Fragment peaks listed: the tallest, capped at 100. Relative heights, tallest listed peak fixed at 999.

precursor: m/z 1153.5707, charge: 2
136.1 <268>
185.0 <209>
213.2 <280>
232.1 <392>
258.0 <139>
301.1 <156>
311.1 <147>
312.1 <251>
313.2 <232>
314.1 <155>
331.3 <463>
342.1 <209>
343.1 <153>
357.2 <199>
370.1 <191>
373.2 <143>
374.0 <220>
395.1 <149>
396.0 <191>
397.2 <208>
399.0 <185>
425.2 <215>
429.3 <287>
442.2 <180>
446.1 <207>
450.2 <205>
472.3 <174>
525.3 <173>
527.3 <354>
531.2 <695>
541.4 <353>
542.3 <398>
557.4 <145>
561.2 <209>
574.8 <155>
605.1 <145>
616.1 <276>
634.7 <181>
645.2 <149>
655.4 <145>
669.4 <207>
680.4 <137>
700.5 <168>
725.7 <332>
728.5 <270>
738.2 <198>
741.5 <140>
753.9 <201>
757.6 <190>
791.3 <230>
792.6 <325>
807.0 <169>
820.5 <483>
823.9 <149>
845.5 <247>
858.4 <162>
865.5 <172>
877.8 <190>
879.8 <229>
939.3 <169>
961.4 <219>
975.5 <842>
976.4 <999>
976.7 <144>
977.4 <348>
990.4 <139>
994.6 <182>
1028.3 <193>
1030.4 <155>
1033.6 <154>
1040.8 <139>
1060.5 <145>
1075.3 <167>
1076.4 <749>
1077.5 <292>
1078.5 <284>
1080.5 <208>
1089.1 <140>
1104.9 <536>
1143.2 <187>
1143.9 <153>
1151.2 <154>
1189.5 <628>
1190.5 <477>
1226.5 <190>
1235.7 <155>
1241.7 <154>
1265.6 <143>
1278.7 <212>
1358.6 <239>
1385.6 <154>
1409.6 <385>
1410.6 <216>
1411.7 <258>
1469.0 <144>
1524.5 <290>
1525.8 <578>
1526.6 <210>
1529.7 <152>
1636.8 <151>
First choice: IVEQALQDGYLTPSMEAEVGR
Probability correct: 99%
PTMs: none
Calculated monoisotopic mass: 2305.1260 Da
Intensity explained: 30%
Backbone bonds with an ion: 12 of 20
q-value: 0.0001
Species: Trichodesmium erythraeum
Explained peaks:
y(9): 975.5
y(10): 1076.4
y(5): 531.2
y(11): 1189.5
y(11) iso1: 1190.5
y(3): 331.3
y(2): 232.1
y(13): 1409.6
b(5): 541.4
y(10) iso1: 1077.5
y(14): 1524.5
b(2): 213.2
Imm-Y: 136.1
b(13)-NH3: 1411.7
y(7): 791.3
y(13) iso1: 1410.6
a(2): 185.0
b(3): 342.1
a(4) or y(4)-H2O: 442.2

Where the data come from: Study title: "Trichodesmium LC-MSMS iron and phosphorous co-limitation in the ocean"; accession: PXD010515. The sample originates from Trichodesmium erythraeum IMS101. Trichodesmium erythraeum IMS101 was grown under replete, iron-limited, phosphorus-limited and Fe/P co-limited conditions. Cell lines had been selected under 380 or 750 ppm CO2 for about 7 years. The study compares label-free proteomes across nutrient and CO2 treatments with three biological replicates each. The sample: strain: IMS101. The enzyme used for digestion was trypsin. For these measurements the instrument was Orbitrap Fusion. Expect fragment mass errors of up to 0.5 m/z.